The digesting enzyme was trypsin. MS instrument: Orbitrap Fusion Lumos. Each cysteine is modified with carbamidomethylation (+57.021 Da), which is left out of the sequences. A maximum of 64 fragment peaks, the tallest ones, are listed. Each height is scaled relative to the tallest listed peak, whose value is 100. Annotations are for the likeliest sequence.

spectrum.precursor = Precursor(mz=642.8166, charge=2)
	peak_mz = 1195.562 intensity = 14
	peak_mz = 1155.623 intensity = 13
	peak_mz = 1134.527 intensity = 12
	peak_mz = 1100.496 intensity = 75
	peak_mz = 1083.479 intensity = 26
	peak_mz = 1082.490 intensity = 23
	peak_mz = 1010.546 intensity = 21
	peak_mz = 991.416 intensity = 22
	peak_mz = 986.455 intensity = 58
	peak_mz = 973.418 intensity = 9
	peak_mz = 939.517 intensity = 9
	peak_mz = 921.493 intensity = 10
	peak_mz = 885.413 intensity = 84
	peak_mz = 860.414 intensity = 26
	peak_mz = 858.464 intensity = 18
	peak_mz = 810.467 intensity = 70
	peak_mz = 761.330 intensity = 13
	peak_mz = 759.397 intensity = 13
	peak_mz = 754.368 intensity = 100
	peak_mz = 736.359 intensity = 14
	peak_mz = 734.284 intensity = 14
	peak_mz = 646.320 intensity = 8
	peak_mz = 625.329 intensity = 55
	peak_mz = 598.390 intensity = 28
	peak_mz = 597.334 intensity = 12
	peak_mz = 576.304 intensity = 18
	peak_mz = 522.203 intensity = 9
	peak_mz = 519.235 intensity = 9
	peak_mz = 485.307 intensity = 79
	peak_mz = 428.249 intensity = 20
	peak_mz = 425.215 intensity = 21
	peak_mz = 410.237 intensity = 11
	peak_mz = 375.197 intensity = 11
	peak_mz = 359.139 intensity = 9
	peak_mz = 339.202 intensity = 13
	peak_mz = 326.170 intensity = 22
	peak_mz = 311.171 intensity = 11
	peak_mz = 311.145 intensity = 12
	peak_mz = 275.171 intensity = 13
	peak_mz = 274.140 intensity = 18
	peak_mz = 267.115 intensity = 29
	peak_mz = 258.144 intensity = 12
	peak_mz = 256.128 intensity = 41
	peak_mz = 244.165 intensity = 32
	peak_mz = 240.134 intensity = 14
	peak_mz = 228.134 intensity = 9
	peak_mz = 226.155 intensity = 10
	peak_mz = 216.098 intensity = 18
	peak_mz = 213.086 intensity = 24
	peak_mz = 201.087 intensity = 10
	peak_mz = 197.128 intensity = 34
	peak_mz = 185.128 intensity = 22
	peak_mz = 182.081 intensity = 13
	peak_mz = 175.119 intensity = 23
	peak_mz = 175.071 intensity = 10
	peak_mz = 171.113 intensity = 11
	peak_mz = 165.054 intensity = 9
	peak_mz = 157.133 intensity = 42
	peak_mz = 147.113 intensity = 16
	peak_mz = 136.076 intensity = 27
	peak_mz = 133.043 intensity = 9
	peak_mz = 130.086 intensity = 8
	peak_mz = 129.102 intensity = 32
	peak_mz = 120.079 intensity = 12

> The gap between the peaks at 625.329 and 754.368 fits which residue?
The gap comes to 129.039. The residue that fits is glutamate (E), residue mass 129.043.

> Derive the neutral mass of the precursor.
Neutral mass: 1283.619 Da; formula: (m/z − 1.00728) × 2.

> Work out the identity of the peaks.
175.119 y1 | 425.215 y3 | 625.329 y5 | 754.368 y6 | 885.413 y7 | 986.455 y8 | 1100.496 y9 | 185.128 b2 | 860.414 b8 | 736.359 y6-H2O | 1082.490 y9-H2O | 1083.479 y9-NH3 | 1195.562 y10-H2O | 157.133 a2 | 216.098 int(NT) | 228.134 int(LN) | 136.076 Imm-Y

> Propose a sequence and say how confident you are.
#1 ALNTMESISYR	99%

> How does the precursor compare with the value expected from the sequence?
Theoretical m/z 642.8163; mass error +0.5 ppm.

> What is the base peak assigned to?
Ion y6 is the peak at m/z 754.368: the last 6 residues (ESISYR), charge 1+.

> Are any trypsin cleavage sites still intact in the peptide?
None.